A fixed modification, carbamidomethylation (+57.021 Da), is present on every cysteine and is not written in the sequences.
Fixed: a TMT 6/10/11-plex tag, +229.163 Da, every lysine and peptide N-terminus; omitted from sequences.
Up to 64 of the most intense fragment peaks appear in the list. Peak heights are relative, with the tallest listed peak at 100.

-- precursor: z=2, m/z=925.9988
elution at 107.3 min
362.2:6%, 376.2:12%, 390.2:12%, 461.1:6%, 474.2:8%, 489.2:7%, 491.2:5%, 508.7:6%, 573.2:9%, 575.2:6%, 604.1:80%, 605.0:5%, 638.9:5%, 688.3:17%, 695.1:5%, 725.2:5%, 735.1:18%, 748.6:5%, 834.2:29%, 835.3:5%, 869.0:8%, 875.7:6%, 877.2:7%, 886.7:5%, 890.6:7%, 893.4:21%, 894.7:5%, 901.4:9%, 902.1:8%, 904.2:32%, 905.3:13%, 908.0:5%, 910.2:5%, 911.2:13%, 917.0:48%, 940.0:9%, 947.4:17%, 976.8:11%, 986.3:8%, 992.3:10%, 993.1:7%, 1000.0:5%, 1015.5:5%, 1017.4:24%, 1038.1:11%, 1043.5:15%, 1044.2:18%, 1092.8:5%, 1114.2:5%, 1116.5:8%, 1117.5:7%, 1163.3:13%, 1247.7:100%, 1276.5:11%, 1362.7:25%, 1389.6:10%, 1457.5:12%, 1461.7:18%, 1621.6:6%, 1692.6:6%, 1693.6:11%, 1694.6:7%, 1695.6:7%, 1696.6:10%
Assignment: CVDMVISELISTVR
Confidence: near certain, 99%
PTMs: only the fixed ones | Theoretical neutral mass: 1849.9844 Da | Mass error: -0.8 ppm | Explained intensity: 61% | Backbone bonds with an ion: 9 of 13 | Protein match: Dynamin-1 (Dnm1, P39053) | Protein's organism: Mus musculus | Neutral mass: 1849.983 Da | Order taken from the database: S7-E8, S11-R14
Annotation: a1 362.2 | b1 390.2 | a2 461.1 | b2 489.2 | y5 575.2 | b3 604.1 | b3 isotope 605.0 | y6 688.3 | b4 735.1 | b5 834.2 | b5 isotope 835.3 | y8 904.2 | y8 isotope 905.3 | precursor-H2O 2+ 917.0 | b6 947.4 | y9 1017.4 | y10 1116.5 | y10 isotope 1117.5 | b8 1163.3 | y11 1247.7 | b9 1276.5 | y12 1362.7 | b10 1389.6 | y13 1461.7

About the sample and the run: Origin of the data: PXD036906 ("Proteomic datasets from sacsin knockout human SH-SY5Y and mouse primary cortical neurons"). The sample was prepared from Mus musculus. Proteolysis was carried out with trypsin. Peptide fragmentation: CID. Fragment m/z values are accurate only to about 0.5.